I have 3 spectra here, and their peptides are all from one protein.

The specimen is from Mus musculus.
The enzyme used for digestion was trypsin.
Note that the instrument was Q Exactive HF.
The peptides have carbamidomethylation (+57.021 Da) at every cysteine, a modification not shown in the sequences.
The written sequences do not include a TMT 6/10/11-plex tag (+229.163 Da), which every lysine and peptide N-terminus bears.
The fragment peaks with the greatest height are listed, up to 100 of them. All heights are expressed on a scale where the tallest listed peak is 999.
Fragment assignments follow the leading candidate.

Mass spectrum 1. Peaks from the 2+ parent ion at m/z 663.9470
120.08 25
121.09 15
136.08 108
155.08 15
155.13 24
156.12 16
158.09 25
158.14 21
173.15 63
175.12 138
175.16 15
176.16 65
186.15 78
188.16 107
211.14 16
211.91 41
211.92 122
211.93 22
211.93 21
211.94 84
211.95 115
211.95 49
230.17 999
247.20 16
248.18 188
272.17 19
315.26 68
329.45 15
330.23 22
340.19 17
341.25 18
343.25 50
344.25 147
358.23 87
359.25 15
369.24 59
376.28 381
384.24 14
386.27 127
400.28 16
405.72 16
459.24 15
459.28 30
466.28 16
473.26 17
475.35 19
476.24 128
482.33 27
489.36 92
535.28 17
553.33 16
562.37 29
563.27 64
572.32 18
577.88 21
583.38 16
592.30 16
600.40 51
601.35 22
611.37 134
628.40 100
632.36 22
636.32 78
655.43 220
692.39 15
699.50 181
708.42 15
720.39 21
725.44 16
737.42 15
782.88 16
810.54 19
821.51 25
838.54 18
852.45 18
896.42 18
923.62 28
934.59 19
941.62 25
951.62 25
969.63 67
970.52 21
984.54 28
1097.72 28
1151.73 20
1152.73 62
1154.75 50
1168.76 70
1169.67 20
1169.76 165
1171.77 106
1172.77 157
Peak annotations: 376.28 (y1); 489.36 (y2); 699.50 (y4); 941.62 (y6); 386.27 (b1); 628.40 (b3); 838.54 (b5); 951.62 (b6); 359.25 (y1-NH3); 482.33 (b2-NH3); 611.37 (b3-NH3); 708.42 (b4-NH3); 821.51 (b5-NH3); 934.59 (b6-NH3); 600.40 (a3); 810.54 (a5); 923.62 (a6); 655.43 (parent-NH3²⁺); 340.19 (LEP internal); 230.17 (whole tag)
ID: RLEPIIK
Conf.: 98%
Competing matches: none found

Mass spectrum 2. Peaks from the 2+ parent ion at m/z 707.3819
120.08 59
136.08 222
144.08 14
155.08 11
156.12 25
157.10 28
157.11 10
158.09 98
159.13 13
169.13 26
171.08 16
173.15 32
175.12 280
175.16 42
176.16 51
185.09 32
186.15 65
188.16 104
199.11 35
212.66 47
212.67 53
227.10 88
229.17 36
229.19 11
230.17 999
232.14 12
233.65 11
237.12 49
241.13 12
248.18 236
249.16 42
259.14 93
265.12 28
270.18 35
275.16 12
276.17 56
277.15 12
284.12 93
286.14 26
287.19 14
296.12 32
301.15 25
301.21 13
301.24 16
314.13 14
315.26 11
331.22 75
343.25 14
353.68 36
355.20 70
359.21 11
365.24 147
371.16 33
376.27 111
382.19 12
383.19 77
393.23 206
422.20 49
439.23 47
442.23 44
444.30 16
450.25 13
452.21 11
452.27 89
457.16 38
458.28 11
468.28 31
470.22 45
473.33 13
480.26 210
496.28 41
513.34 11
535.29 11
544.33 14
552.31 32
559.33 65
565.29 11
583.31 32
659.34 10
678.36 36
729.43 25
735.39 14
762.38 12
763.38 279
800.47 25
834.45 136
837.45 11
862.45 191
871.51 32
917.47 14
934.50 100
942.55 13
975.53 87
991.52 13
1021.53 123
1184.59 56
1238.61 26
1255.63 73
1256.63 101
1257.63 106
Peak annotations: 175.12 (y1); 276.17 (y2); 439.23 (y3); 552.31 (y4); 837.45 (y7); 934.50 (y8); 1021.53 (y9); 393.23 (b1); 480.26 (b2); 763.38 (b5); 862.45 (b6); 975.53 (b7); 157.11 (y1-H2O); 158.09 (y1-NH3); 259.14 (y2-NH3); 422.20 (y3-NH3); 535.29 (y4-NH3); 917.47 (y8-NH3); 365.24 (a1); 452.27 (a2); 735.39 (a5); 834.45 (a6); 270.18 (GVL internal); 284.12 (PEG internal); 286.14 (EGV internal); 296.12 (SPE-H2O internal); 314.13 (SPE internal); 371.16 (SPEG internal); 383.19 (PEGV internal); 496.28 (PEGVL internal); 659.34 (PEGVLY internal); 136.08 (Y immonium); 230.17 (whole tag)
ID: YSPEGVLYTR
Conf.: 99%
Competing matches: none found

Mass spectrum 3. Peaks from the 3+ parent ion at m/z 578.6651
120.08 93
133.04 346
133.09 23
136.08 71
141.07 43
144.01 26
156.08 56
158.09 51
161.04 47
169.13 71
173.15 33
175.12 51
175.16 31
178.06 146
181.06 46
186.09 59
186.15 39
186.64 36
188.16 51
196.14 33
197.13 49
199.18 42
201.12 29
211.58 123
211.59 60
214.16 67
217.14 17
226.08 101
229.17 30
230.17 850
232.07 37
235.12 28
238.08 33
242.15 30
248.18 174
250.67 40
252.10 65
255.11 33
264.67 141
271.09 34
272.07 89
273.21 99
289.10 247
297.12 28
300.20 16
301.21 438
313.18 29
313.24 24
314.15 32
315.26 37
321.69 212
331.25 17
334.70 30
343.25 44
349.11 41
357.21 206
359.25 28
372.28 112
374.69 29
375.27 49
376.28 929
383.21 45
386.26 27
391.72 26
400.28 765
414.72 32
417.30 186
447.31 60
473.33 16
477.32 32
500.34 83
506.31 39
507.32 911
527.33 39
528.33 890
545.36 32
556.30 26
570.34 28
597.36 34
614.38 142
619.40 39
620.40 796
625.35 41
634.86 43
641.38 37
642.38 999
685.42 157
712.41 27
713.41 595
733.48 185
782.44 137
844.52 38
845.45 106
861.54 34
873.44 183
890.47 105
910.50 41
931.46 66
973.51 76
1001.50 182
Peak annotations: 376.28 (y1); 507.32 (y2); 620.40 (y3); 733.48 (y4); 861.54 (y5); 301.21 (b1); 400.28 (b2); 528.33 (b3); 642.38 (b4); 713.41 (b5); 873.44 (b6); 1001.50 (b7); 359.25 (y1-NH3); 844.52 (y5-NH3); 625.35 (b4-NH3); 273.21 (a1); 372.28 (a2); 500.34 (a3); 614.38 (a4); 685.42 (a5); 845.45 (a6); 973.51 (a7); 158.09 (NA-CO internal); 186.09 (NA internal); 214.16 (QI-CO internal); 232.07 (AC internal); 242.15 (QI internal); 289.10 (CQ internal); 314.15 (QNA internal); 133.04 (C(cam) immonium); 230.17 (whole tag)
ID: AVQNACQILMK
Conf.: 99%
Competing matches: none found

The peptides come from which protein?
Aldehyde oxidase 3 (Aox3, G3X982).

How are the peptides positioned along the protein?
AVQNACQILMK (1094-1104), RLEPIIK (1105-1111), YSPEGVLYTR (1218-1227).

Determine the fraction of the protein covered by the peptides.
Coverage 2% (28/1335 residues).